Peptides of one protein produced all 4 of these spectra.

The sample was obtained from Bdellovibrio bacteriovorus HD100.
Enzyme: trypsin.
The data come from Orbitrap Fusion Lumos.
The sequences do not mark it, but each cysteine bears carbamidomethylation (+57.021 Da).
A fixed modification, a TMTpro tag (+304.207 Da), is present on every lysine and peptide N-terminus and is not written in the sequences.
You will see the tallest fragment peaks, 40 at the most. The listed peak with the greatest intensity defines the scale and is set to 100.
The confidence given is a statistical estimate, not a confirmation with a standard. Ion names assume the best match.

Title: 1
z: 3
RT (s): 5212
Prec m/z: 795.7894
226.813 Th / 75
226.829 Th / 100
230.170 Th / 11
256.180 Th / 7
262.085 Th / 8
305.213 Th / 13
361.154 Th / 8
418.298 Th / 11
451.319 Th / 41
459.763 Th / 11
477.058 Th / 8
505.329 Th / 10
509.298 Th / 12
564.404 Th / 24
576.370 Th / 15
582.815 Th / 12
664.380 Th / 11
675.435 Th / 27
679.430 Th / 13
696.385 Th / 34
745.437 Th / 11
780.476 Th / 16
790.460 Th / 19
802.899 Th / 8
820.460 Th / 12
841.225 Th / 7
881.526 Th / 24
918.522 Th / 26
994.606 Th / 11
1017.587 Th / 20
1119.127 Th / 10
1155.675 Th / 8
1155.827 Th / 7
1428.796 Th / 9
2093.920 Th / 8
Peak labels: [(451.319, "y1 +K"), (564.404, "y2 +I"), (679.430, "y3 +D"), (780.476, "y4 +T"), (881.526, "y5 +T"), (994.606, "y6 +I"), (576.370, "b3 +GLT"), (675.435, "b4 +V"), (790.460, "b5 +D"), (918.522, "b6 +Q"), (1017.587, "b7 +V"), (361.154, "internal-VM(+15.99)N"), (305.213, "cleaved tag")]
Proposed peptides:
#1 GLTVDQVM(+15.99)NLITTDIK, 99%

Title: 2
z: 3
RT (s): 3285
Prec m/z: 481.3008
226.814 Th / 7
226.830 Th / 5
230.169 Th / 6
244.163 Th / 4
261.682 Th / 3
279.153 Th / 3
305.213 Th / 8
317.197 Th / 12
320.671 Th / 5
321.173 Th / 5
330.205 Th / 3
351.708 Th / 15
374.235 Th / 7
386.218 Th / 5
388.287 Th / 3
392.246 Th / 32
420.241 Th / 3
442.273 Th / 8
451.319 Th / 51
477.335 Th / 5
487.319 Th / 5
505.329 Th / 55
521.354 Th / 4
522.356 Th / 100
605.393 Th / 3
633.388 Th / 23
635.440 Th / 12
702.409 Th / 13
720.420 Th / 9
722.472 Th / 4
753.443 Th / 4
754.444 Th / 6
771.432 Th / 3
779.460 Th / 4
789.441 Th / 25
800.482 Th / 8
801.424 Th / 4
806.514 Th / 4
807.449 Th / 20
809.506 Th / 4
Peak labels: [(451.319, "y1 +K"), (522.356, "y2 +A"), (261.682, "y2^2+"), (635.440, "y3 +L"), (722.472, "y4 +S"), (809.506, "y5 +S"), (392.246, "b1 +S"), (505.329, "b2 +L"), (633.388, "b3 +Q"), (720.420, "b4 +S"), (807.449, "b5 +S"), (487.319, "b2-H2O"), (702.409, "b4-H2O"), (789.441, "b5-H2O"), (477.335, "a2"), (605.393, "a3"), (779.460, "a5"), (305.213, "cleaved tag")]
Proposed peptides:
#1 SLQSSLAK, 99%

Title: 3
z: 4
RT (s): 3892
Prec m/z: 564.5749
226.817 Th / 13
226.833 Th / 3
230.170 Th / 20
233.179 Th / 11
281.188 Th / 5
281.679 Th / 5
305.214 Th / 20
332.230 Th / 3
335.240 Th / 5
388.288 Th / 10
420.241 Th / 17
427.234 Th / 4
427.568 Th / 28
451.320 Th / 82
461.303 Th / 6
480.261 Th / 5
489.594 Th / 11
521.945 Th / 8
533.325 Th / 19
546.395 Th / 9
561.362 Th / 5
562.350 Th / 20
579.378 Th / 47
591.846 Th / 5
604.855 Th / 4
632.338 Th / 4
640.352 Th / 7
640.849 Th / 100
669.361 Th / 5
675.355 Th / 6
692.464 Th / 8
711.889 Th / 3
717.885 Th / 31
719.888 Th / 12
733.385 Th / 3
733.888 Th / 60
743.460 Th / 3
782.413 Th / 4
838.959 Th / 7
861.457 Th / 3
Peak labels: [(451.320, "y1 +K"), (579.378, "y2 +Q"), (692.464, "y3 +I"), (420.241, "b1 +D"), (533.325, "b2 +L"), (743.460, "b4 +PI"), (640.849, "b8^2+"), (427.568, "b8^3+"), (733.888, "b9^2+ +W"), (489.594, "b9^3+"), (782.413, "b10^2+ +P"), (521.945, "b10^3+"), (838.959, "b11^2+ +I"), (562.350, "y2-NH3"), (281.679, "y2-NH3^2+"), (632.338, "b8-NH3^2+"), (305.214, "cleaved tag")]
Proposed peptides:
#1 DLPIHREDWPIQK, 99%

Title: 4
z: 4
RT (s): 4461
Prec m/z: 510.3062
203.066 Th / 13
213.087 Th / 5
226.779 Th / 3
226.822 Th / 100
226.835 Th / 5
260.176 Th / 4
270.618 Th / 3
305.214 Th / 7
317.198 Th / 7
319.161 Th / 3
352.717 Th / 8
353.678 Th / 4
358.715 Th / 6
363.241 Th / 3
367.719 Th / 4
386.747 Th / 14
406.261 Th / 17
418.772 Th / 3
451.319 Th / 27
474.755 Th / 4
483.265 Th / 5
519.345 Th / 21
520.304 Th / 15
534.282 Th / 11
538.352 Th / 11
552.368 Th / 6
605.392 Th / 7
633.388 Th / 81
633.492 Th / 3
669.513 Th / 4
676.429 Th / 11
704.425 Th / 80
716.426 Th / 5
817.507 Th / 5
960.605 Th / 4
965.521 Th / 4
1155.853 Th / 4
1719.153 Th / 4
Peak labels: [(451.319, "y1 +K"), (552.368, "y2 +T"), (965.521, "y6"), (483.265, "y6^2+"), (520.304, "b2 +SQ"), (633.388, "b3 +I"), (960.605, "b6 +TII"), (474.755, "y6-NH3^2+"), (716.426, "b4-H2O"), (605.392, "a3"), (305.214, "cleaved tag")]
Proposed peptides:
#1 SQITIILPDNSTK, 99%

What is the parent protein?
Threonine--tRNA ligase (thrS, Q6MML0).

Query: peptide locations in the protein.
SQITIILPDNSTK (4-16), DLPIHREDWPIQK (137-149), GLTVDQVMNLITTDIK (626-641), SLQSSLAK (644-651).

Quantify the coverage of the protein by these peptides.
The protein has 656 residues and they cover 50 of them (8%).